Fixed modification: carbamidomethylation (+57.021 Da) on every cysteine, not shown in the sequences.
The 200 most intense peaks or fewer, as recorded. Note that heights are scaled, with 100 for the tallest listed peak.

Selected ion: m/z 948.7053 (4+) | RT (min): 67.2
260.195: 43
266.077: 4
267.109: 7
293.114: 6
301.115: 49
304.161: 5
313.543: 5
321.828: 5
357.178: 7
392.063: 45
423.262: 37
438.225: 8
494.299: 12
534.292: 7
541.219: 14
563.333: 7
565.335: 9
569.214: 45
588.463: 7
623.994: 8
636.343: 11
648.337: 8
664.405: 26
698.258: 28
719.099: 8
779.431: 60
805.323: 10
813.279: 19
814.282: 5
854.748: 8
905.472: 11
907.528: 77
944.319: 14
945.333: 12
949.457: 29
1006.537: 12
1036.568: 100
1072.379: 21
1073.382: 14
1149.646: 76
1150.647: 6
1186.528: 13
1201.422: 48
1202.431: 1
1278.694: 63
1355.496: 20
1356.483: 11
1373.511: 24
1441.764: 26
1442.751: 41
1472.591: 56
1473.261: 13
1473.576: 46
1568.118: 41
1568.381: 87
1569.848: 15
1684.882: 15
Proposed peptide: NADMHEDMQETAVHTAAAALDKYEIEKDVAAYIK (99%)
Modified residues: none | Theoretical neutral mass: 3790.7818 Da | Precursor error: +2.7 ppm | Explained intensity: 69% | From protein: Probable dynein light chain (Q94748) | Protein positions: 10-43 | Organism: Schistosoma mansoni | Precursor neutral mass: 3790.792 Da | Stretches of unproven order: N1-D3, M4-H5, T11-A12, T15-L20, I33-K34
Fragment ions:
- y9, 1036.568
- y8, 907.528
- y10, 1149.646
- y11, 1278.694
- y7, 779.431
- b13, 1472.591
- b3, 301.115
- b10, 1201.422
- b5, 569.214
- y2, 260.195
- y3, 423.262
- b6, 698.258
- y6, 664.405
- y12, 1441.764
- b12, 1373.511
- b9, 1072.379
- b12-H2O, 1355.496
- b7, 813.279
- y14, 1684.882
- y13, 1569.848
- b9 iso1, 1073.382
- a5, 541.219
- b8, 944.319
- y4, 494.299
- b12-NH3, 1356.483
- b14^2, 805.323
- y5, 565.335
- internal-DVAA, 357.178
- internal-HE, 267.109
- internal-KYEI, 534.292
- internal-YE, 293.114
- y10 iso1, 1150.647
- b7 iso1, 814.282
- b10 iso1, 1202.431

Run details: Species: Schistosoma mansoni. Proteolytic enzyme: trypsin.